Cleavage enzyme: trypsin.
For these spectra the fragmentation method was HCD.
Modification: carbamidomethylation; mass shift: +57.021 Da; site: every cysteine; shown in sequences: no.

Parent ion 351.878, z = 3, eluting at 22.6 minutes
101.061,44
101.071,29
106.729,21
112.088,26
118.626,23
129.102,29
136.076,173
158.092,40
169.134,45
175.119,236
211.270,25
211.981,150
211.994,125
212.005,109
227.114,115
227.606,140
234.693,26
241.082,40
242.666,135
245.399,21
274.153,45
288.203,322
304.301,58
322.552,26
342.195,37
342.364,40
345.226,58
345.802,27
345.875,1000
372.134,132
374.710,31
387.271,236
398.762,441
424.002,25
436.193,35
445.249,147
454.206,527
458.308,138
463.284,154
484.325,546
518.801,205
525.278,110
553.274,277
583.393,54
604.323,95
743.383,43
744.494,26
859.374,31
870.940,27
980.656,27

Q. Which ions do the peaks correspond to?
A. 175.119 is y1; 288.203 is y2; 387.271 is y3; 484.325 is y4; 242.666 is y4^2+; 583.393 is y5; 398.762 is y7^2+; 463.284 is y8^2+; 158.092 is y1-NH3; 241.082 is b2-NH3; 454.206 is b4-NH3; 227.114 is b4-H2O^2+; 227.606 is b4-NH3^2+; 553.274 is b5-NH3; 374.710 is b7-H2O^2+; 101.071 is a1; 345.875 is precursor-H2O^3+; 112.088 is Imm-R-NH3

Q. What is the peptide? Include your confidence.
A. QEGRVPVLR
Match confidence: 0.99